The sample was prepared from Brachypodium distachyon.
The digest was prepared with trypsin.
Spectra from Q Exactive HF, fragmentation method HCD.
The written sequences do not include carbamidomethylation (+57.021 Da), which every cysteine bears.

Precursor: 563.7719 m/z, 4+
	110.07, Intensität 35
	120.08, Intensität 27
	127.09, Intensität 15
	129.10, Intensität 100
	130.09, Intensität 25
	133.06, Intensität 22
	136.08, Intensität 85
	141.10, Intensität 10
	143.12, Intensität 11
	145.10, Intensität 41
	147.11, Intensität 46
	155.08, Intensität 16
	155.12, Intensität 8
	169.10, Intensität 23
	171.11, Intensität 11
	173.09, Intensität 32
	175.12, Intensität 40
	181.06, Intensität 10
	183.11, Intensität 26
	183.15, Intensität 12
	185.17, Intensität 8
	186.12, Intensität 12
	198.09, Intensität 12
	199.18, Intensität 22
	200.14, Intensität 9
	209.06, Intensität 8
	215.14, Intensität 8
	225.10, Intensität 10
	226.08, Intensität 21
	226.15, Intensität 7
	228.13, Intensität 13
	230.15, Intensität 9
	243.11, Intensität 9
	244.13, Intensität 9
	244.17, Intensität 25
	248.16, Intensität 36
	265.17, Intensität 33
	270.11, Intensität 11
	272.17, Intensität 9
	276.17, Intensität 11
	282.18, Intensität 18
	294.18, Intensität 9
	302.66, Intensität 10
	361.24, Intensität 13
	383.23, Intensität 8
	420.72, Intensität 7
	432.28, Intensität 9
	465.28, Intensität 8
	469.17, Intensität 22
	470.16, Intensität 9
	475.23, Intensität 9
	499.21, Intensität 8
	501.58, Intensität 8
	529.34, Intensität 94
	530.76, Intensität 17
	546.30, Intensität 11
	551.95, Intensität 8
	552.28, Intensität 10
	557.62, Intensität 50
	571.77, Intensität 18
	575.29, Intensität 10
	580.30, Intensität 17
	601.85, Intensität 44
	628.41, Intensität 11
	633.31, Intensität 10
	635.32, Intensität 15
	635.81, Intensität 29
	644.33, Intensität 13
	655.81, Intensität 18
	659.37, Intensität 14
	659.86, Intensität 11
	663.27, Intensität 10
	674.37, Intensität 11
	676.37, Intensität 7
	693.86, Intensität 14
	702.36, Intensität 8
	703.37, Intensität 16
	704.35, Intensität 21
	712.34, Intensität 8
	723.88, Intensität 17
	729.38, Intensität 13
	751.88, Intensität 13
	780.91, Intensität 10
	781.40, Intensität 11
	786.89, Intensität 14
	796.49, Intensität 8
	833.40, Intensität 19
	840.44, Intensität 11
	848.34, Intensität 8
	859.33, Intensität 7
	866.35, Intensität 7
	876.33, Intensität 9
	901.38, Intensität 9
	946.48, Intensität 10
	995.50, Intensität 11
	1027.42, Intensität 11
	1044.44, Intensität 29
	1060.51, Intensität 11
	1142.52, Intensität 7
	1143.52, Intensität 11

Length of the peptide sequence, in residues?
Residues: 21.

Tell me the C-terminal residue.
Residue: lysine (K).

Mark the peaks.
Imm-H at 110.07, y1-H2O at 129.10, y1-NH3 at 130.09, Imm-Y at 136.08, a2 at 145.10, y1 at 147.11, b2-H2O at 155.08, b2 at 173.09, b3 at 244.13, y7(2+) at 420.72, y9(2+) at 530.76, y10(2+) at 580.30, y11-H2O(2+) at 635.32, y11-NH3(2+) at 635.81, y11(2+) at 644.33, y12(2+) at 693.86, y6 at 703.37, y13(2+) at 729.38, y14(2+) at 786.89, y7 at 840.44, b9-H2O at 848.34, b9 at 866.35, y9 at 1060.51

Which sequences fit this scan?
TAATDGYDAVQVGYHGVREDK, 99%
Probably co-isolated: QNEDYRSPAVPALTK, charge 3, m/z 563.63; its peaks: b2 at 243.11, y2 at 248.16, y3 at 361.24, y4 at 432.28, y5 at 529.34, y6 at 628.41